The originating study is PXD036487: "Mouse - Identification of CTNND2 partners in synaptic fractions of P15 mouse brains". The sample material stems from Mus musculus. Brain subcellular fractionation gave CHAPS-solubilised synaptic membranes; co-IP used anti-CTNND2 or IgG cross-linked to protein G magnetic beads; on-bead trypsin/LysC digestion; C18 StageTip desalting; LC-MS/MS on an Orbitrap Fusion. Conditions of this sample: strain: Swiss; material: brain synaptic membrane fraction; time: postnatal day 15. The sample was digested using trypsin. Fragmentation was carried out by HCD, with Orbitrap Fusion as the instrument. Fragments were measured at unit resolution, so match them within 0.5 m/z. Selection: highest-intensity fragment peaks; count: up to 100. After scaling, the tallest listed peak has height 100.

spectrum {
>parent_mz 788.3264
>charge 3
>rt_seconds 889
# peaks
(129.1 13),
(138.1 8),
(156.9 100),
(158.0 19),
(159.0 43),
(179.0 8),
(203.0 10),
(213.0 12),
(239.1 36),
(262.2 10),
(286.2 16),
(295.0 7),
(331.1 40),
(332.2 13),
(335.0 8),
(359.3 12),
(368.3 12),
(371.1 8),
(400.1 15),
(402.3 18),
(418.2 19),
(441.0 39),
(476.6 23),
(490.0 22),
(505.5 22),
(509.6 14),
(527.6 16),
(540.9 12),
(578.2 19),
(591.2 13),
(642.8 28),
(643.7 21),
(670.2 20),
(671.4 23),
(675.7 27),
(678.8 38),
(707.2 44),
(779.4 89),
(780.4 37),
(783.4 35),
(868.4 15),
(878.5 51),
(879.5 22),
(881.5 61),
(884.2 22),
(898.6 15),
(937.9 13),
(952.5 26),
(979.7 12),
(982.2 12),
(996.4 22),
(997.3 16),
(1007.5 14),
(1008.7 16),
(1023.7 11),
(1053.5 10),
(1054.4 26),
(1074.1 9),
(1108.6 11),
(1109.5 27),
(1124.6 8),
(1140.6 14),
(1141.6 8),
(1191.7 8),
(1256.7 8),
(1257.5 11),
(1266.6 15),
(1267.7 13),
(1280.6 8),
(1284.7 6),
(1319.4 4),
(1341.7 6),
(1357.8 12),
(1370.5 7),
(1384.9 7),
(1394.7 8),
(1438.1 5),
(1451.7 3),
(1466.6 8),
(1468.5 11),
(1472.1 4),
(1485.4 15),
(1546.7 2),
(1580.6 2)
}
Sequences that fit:
1. HTPNTSDNEGSDTEVCGSNSPSK (fairly confident, 90%)
Modifications: none; Formula: C91H143N29O43S; Calculated monoisotopic mass: 2361.9615 Da; Mass error: -1.8 ppm; Cleavages seen: 10 of 22; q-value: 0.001; Source protein: PDZ domain-containing protein 8 (Pdzd8, B9EJ80); Residues: 963-985; Observed mass: 2361.957 Da; Order not shown by the fragments: H1-T2, P3-E9, C16-N19, P21-K23
Peak assignments: y8 = 779.4; y9 = 878.5; y3 = 331.1; b13^2 = 678.8; y8 13C = 780.4; b2 = 239.1; y9 13C = 879.5; b9 = 996.4; y4 = 418.2; b9 13C = 997.3; b11 = 1140.6; y10 = 1007.5; y1-H2O = 129.1; y11 = 1108.6; b10 = 1053.5; b11 13C = 1141.6